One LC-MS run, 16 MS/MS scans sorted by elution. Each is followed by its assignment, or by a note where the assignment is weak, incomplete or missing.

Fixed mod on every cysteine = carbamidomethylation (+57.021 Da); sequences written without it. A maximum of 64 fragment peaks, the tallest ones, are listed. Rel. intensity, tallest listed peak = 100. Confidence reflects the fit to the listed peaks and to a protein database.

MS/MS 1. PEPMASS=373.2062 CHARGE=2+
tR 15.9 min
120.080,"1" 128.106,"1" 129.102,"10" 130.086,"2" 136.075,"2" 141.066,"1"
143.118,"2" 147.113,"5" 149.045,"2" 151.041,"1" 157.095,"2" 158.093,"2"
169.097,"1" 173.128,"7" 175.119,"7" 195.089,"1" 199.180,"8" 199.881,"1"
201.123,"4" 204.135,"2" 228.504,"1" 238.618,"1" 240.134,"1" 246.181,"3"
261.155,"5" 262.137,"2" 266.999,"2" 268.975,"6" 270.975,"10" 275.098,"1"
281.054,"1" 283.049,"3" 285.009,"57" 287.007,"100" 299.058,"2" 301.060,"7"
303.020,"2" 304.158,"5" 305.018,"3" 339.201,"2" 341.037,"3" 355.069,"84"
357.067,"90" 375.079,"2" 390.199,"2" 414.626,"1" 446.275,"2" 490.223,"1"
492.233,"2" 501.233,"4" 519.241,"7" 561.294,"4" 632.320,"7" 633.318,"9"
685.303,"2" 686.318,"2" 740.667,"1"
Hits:
1. IIEEGGK | 90%
Peak annotations:
ion	m/z
y1-H2O+	129.102
a2+	199.180
y5+	519.241
y6+	632.320
y1+	147.113
y3+	261.155
y5-H2O+	501.233
y4+	390.199
y1-NH3+	130.086
y2+	204.135

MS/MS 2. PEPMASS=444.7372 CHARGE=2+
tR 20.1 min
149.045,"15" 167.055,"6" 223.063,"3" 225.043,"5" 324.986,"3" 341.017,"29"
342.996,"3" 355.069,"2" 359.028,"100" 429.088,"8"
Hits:
1. LVDTPDTK | 60%
Peak annotations: no assignments

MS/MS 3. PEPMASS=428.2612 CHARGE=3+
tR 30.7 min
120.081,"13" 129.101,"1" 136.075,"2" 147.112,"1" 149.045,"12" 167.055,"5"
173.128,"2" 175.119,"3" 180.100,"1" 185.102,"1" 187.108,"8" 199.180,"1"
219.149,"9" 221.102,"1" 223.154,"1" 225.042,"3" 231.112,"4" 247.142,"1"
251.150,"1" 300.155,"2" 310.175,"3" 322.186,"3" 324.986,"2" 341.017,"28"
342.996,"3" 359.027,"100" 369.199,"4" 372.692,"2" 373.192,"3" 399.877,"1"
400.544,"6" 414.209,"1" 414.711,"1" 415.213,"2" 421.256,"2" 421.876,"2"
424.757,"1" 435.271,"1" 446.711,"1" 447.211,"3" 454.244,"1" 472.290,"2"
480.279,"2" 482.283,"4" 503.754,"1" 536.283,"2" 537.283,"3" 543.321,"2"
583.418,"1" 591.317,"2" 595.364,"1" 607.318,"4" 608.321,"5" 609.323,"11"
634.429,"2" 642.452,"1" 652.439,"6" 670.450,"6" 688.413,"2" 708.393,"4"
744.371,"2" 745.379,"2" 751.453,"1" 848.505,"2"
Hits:
1. IAHLPGVIIHGR | 90%
Peak annotations:
ion	m/z
y4+	482.283
y3+	369.199
y1+	175.119
b3+	322.186
b7+	688.413
y8+	848.505
y5+	595.364
b4+	435.271
y8++	424.757
y3++	185.102
y7+	751.453
Likely also present: QFIM(ox)HADFVR, 3+, precursor 427.21. Ions: y3+ 421.256, y4+ 536.283, y5+ 607.318, y6+ 744.371

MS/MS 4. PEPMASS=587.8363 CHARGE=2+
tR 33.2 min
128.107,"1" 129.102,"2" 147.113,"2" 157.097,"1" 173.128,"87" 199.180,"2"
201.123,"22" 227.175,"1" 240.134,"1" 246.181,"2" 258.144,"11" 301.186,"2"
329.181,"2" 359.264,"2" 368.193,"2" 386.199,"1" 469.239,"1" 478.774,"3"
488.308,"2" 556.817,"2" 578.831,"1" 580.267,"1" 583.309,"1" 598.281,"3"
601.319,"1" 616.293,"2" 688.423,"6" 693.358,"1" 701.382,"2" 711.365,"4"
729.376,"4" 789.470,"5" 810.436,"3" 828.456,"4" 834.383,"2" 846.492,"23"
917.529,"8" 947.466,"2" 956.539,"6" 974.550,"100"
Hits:
1. TVGAGTVTEIVK | 99%
Peak annotations:
ion	m/z
y10+	974.550
a2+	173.128
y8+	846.492
b2+	201.123
b3+	258.144
y9+	917.529
y6+	688.423
y10-H2O+	956.539
y7+	789.470
y10-H2O++	478.774
b5-H2O+	368.193
y4+	488.308
y3+	359.264
b4+	329.181
a4+	301.186
y1-H2O+	129.102
y2+	246.181
y1+	147.113
b6-H2O+	469.239
parent-H2O++	578.831
b3-H2O+	240.134
b5+	386.199
internal-VG	157.097

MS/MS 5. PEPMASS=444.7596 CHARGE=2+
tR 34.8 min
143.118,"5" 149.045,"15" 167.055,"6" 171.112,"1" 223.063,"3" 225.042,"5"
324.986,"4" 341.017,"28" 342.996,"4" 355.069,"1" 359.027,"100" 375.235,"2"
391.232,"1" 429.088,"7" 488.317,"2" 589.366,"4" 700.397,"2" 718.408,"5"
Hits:
1. GLETLSLR | 90%
Peak annotations:
ion	m/z
a2+	143.118
y6+	718.408
y5+	589.366
y4+	488.317
y3+	375.235
y6-H2O+	700.397
b2+	171.112

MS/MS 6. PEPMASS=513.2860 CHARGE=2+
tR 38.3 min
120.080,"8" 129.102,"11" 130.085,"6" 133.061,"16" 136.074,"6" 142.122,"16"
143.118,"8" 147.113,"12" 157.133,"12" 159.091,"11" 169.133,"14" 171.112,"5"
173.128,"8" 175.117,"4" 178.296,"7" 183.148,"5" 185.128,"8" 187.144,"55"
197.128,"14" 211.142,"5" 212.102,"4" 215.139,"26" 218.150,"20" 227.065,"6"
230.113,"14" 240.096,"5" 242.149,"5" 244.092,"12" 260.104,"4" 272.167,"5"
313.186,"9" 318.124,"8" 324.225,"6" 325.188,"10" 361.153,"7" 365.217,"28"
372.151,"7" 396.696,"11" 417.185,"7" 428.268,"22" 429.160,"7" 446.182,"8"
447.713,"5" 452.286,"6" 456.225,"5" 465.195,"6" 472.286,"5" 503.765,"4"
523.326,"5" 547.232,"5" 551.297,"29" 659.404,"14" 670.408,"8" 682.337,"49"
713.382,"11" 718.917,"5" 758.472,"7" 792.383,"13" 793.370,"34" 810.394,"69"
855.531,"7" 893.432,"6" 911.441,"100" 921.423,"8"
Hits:
1. ALQPLLQEN | 90%
Peak annotations:
ion	m/z
y1+	133.061
a2+	157.133
y2-H2O+	244.092
y6+	713.382
b3+	313.186
b2+	185.128
y3-H2O+	372.151
b5+	523.326
Likely also present: ITQMWFAK, 2+, precursor 512.77. Ions: y1+ 147.113, b2+ 215.139, y2+ 218.150, y3+ 365.217, y4+ 551.297, y5+ 682.337, y6+ 810.394, y7+ 911.441

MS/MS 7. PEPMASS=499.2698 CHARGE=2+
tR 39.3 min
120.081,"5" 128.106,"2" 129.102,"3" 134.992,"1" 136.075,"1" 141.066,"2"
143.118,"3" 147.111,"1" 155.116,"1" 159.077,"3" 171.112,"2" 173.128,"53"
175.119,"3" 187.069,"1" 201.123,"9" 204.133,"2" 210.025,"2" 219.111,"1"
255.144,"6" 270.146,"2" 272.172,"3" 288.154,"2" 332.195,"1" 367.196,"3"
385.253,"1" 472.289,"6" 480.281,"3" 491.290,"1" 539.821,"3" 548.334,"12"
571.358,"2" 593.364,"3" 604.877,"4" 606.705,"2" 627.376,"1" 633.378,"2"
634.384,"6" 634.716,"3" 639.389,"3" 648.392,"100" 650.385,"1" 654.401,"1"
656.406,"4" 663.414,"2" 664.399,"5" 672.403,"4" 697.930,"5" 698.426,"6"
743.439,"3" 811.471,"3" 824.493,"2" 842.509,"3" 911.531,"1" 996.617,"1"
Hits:
1. GEFAILYGK | 90%
Peak annotations:
ion	m/z
Imm-F	120.081
y6+	664.399
y1-H2O+	129.102
y7+	811.471
a2+	159.077
y5+	593.364
y3+	367.196
y4+	480.281
y2+	204.133
Imm-Y	136.075
y1+	147.111
b2+	187.069

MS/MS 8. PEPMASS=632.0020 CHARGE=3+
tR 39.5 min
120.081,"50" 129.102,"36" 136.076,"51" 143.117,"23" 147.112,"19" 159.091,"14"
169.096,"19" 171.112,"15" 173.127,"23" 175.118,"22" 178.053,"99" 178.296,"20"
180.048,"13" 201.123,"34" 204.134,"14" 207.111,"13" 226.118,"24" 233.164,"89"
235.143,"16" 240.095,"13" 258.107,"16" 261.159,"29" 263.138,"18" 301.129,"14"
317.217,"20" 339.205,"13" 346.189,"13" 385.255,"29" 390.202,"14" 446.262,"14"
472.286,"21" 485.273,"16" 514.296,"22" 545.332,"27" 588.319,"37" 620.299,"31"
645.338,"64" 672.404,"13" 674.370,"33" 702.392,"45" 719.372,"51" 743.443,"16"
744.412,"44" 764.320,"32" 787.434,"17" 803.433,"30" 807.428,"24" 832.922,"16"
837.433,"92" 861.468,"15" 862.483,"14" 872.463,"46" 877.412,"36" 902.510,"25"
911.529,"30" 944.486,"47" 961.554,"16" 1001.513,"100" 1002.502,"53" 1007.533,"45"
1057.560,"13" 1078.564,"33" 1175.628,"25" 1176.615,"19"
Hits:
1. SFKQEVPAGIYEVEIGK | 99%
Peak annotations:
ion	m/z
y7+	837.433
Imm-Y	136.076
b6+	719.372
Imm-F	120.081
b9+	944.486
y9+	1007.533
y11++	588.319
y1-H2O+	129.102
y6+	674.370
y10+	1078.564
b5+	620.299
y5+	545.332
y11+	1175.628
internal-PAG	226.118
y3+	317.217
y1+	147.112
internal-KQEV	485.273
y4+	446.262
y2+	204.134
internal-PAGI	339.205
b10+	1057.560
a2+	207.111

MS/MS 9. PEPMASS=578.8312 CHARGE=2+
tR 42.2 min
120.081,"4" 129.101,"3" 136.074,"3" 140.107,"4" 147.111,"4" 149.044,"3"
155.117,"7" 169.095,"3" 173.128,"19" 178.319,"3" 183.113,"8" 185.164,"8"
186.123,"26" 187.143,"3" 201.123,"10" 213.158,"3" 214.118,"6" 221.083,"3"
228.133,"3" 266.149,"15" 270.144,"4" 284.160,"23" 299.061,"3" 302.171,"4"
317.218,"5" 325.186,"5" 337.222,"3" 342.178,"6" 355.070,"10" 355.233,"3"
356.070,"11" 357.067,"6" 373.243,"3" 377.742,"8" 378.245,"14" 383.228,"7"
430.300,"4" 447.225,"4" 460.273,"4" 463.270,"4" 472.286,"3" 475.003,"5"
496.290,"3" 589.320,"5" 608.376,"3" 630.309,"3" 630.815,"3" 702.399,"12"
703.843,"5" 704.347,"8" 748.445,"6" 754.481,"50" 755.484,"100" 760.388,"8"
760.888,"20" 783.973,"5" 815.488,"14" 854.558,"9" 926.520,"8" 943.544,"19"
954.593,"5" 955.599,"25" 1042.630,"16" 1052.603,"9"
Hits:
1. NVQILEALEK | 99%
Peak annotations:
ion	m/z
a2+	186.123
y8+	943.544
y9+	1042.630
y7+	815.488
y6+	702.399
y8-NH3+	926.520
b3+	342.178
b2+	214.118
y5+	589.320
y4+	460.273
y8-H2O++	463.270
y1+	147.111
y8++	472.286
y1-H2O+	129.101
internal-QIL	355.233
Likely also present: LSTVPNIIGIK, 2+, precursor 577.86. Ions: b2+ 201.123, b3+ 302.171, y3+ 317.218, y4+ 430.300, y7+ 754.481, y9+ 954.593

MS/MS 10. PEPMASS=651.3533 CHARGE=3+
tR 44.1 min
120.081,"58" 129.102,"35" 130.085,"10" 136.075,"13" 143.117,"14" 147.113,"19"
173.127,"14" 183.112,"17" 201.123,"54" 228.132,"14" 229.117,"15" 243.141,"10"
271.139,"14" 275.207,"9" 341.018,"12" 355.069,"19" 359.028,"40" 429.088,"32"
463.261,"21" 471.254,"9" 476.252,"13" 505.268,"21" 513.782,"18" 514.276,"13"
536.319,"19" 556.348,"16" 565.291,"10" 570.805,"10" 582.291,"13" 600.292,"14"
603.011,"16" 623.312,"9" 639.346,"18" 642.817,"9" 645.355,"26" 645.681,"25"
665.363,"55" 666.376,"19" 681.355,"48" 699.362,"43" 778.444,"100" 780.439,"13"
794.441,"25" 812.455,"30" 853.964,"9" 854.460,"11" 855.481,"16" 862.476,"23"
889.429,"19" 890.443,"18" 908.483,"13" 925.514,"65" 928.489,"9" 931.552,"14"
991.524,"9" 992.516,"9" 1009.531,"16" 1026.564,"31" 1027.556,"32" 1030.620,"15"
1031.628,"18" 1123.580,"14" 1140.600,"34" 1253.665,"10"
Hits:
1. EVNKEVINTFLENFKK | 99%
Peak annotations:
ion	m/z
y6+	778.444
y7+	925.514
Imm-F	120.081
y5+	665.363
a2+	201.123
b6-H2O+	681.355
b6+	699.362
y1-H2O+	129.102
y9+	1140.600
b9+	1027.556
y8+	1026.564
b7+	812.455
parent-H2O+++	645.355
b7-H2O+	794.441
parent-NH3+++	645.681
y14++	862.476
b9-H2O++	505.268
y7++	463.261
y1+	147.113
y4+	536.319
y8++	513.782
b9-H2O+	1009.531
b2+	229.117
b5+	600.292
internal-IN	228.132
y9-NH3+	1123.580
b8-H2O+	908.483
internal-INTF	476.252
b9++	514.276
b5-H2O+	582.291
y14-NH3++ isotope	854.460
y1-NH3+	130.085
y10+	1253.665
y9++	570.805
y2+	275.207
y14-NH3++	853.964
b4+	471.254

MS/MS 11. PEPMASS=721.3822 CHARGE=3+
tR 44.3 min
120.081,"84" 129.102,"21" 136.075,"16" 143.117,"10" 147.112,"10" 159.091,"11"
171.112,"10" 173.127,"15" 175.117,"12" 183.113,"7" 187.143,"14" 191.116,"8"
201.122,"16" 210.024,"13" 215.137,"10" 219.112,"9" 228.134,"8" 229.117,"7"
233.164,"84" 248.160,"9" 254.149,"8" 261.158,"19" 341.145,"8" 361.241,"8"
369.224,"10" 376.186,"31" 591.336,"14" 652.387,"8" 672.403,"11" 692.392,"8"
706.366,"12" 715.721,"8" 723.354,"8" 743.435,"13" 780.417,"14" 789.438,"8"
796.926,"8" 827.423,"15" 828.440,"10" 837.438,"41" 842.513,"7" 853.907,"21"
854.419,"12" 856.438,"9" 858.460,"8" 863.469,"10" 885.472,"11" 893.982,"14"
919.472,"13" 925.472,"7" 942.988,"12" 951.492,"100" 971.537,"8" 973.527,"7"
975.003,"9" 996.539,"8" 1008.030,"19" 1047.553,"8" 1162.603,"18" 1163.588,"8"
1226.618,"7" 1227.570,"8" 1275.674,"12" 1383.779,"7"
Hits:
1. FLDINGNLIDKNVDTELTK | 99%
Peak annotations:
ion	m/z
y17++	951.492
Imm-F	120.081
a2+	233.164
y15++	837.438
b3+	376.186
y1-H2O+	129.102
y18++	1008.030
b2+	261.158
y10+	1162.603
internal-LD-CO	201.122
y14++	780.417
y16++	893.982
internal-LT-CO	187.143
y5+	591.336
y8+	919.472
y17-NH3++	942.988
y6+	706.366
y11+	1275.674
y16-NH3++	885.472
y1+	147.112
y15-H2O++	828.440
internal-LT	215.137
y2+	248.160
internal-IN	228.134
y9+	1047.553
parent-NH3+++	715.721
y3+	361.241
internal-LD	229.117
b11-NH3+	1226.618

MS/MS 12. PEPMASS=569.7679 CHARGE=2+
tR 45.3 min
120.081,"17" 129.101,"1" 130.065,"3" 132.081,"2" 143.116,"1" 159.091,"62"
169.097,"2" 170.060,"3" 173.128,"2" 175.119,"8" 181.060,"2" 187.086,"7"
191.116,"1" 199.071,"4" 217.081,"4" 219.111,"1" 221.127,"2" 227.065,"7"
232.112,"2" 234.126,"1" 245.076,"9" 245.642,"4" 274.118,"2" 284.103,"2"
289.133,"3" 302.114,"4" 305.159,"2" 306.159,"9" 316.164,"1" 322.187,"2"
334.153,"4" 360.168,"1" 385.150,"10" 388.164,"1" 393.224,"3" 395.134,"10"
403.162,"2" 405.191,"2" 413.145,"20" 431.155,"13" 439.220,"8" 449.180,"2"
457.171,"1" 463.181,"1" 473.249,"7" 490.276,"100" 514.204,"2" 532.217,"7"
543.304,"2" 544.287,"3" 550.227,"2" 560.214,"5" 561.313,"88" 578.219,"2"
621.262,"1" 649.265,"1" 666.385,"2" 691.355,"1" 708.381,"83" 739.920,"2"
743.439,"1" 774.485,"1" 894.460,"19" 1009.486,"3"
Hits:
1. EDWFAPAFR | 99%
Peak annotations:
ion	m/z
y4+	490.276
y5+	561.313
y6+	708.381
Imm-W	159.091
b3-H2O+	413.145
y7+	894.460
Imm-F	120.081
b3+	431.155
b2+	245.076
internal-WF-CO	306.159
y7-NH3++	439.220
y1+	175.119
y4-NH3+	473.249
b2-H2O+	227.065
b4-H2O+	560.214
internal-DW	302.114
internal-WF	334.153
y4++	245.642
a2+	217.081
y3+	393.224
y8+	1009.486
y5-NH3+	544.287
internal-DW-CO	274.118
internal-WFA	405.191
y2-NH3+	305.159
y2+	322.187
internal-DWF	449.180
a3+	403.162
b4+	578.219
a4+	550.227
internal-AP	169.097
internal-FA-CO	191.116
internal-FA	219.111
y6-NH3+	691.355
internal-FAP	316.164
b5+	649.265
a5+	621.262

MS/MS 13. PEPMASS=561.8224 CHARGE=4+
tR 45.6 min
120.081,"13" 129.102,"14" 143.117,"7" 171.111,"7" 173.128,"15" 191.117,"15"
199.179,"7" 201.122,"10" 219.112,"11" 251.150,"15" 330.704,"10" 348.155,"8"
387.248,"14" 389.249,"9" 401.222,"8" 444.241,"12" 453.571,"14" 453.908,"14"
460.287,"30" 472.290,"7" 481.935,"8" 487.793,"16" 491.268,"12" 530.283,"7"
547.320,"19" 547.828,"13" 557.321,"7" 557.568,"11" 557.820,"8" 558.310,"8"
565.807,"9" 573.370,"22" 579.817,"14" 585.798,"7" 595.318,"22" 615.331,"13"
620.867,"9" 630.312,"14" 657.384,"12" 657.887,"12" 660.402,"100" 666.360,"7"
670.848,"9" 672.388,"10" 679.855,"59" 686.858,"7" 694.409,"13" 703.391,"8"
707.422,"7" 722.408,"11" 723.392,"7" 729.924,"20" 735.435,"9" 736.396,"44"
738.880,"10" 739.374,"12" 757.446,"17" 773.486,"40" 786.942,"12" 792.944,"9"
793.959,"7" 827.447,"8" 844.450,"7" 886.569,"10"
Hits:
1. HLIHSDKDLVAELLSIANKK | 99%
Peak annotations:
ion	m/z
y6+	660.402
b12++	679.855
b13++	736.396
y7+	773.486
y4+	460.287
y5+	573.370
internal-LS-CO	173.128
b2+	251.150
b12+++ isotope	453.908
y7++	387.248
b10++	579.817
y1-H2O+	129.102
b12+++	453.571
b11++	615.331
b13+++	491.268
parent-NH3++++	557.568
y6++	330.704
internal-LS	201.122
y8+	886.569
b12-H2O++	670.848
b14++	792.944
y3+	389.249
b15-H2O++	827.447
parent-NH3++++ isotope	557.820
internal-VA-CO	143.117
b9++	530.283
parent-H2O++++	557.321
y13++	707.422
internal-VA	171.111

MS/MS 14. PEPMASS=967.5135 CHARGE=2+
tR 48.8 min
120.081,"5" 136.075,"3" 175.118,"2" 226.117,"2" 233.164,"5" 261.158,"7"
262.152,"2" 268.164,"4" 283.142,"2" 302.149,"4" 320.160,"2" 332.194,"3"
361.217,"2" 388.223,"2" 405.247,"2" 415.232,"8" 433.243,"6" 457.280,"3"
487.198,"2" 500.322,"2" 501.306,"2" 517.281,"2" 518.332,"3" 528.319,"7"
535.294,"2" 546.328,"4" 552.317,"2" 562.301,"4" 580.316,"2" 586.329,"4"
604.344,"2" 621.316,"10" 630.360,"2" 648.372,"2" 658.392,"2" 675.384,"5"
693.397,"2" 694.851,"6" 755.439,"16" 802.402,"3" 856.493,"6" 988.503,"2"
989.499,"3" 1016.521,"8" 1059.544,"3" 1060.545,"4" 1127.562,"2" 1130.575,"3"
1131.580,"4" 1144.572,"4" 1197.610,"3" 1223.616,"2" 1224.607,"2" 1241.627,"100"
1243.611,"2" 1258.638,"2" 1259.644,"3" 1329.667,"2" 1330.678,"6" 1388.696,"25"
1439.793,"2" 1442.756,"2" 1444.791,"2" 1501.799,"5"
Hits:
1. LFATLFPQCTPPTVVSR | 99%
Peak annotations:
ion	m/z
y11+	1241.627
y12+	1388.696
y7+	755.439
y11++	621.316
b4-H2O+	415.232
y9+	1016.521
b2+	261.158
b5-H2O+	528.319
y8+	856.493
b4+	433.243
y12++	694.851
a2+	233.164
y13+	1501.799
b6-H2O+	675.384
Imm-F	120.081
b9-H2O+	1060.545
y10+	1144.572
b5+	546.328
internal-FAT-H2O	302.149
b3+	332.194
a5+	518.332
internal-PQ	226.117
b6+	693.397
y11-NH3+	1224.607
y11-H2O+	1223.616
y3+	361.217
y2+	262.152
internal-FAT	320.160
y10-NH3+	1127.562
a4+	405.247
y1+	175.118
internal-PQCT	487.198
y6+	658.392
b11-H2O+	1258.638

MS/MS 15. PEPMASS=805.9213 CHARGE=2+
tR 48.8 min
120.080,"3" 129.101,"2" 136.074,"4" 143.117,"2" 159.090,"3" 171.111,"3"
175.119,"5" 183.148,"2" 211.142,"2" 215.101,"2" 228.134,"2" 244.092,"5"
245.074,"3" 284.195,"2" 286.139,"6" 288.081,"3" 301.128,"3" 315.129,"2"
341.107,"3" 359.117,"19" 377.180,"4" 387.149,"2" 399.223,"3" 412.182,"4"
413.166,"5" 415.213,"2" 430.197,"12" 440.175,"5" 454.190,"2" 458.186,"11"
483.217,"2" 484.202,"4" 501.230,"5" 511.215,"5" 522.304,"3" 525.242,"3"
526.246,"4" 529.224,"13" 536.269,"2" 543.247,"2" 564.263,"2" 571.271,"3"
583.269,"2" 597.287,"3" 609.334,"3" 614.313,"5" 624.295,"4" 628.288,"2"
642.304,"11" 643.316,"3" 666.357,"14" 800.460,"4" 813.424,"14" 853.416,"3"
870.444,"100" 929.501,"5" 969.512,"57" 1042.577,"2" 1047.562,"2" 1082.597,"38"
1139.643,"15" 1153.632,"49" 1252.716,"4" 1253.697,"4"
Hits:
1. EDLNPIEEAIALQR | 90%
Peak annotations:
ion	m/z
y10+	1139.643
y1+	175.119
y8+	929.501
y7+	800.460
y11+	1253.697
b2+	245.074
b4-H2O+	454.190
y9+	1042.577

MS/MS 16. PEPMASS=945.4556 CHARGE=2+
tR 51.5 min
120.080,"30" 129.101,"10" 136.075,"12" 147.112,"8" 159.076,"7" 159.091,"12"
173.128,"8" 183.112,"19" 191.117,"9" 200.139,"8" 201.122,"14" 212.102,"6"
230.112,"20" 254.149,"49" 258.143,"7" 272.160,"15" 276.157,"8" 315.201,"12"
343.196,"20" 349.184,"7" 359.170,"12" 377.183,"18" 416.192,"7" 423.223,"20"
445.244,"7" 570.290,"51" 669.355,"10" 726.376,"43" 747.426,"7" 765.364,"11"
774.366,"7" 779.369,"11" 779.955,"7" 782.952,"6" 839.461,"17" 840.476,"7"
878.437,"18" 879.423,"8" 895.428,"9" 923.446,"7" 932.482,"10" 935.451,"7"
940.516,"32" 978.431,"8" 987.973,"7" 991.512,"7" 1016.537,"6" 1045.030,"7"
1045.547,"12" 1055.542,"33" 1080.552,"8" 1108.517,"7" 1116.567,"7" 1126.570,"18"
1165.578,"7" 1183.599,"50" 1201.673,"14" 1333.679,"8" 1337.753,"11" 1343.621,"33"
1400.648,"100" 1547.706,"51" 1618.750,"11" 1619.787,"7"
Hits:
1. ISAAFGCGADTLGVFFEK | 99%
Peak annotations:
ion	m/z
y13+	1400.648
y4+	570.290
y14+	1547.706
y11+	1183.599
b3-H2O+	254.149
y6+	726.376
y12+	1343.621
y9+	1055.542
y8+	940.516
Imm-F	120.080
b4+	343.196
y3+	423.223
internal-SAA	230.112
b2-H2O+	183.112
y10+	1126.570
internal-SAAF	377.183
y7+	839.461
b3+	272.160
b2+	201.122
a4+	315.201
y14-H2O++	765.364
y15+	1618.750
y5+	669.355
y1-H2O+	129.101
y2+	276.157
a2+	173.128
y1+	147.112
y2-H2O+	258.143
y11-H2O+	1165.578
y14++	774.366
internal-SA	159.076
internal-SAA-H2O	212.102

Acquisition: The protein sample was treated with trypsin for digestion. Measured on LTQ Orbitrap Elite (HCD).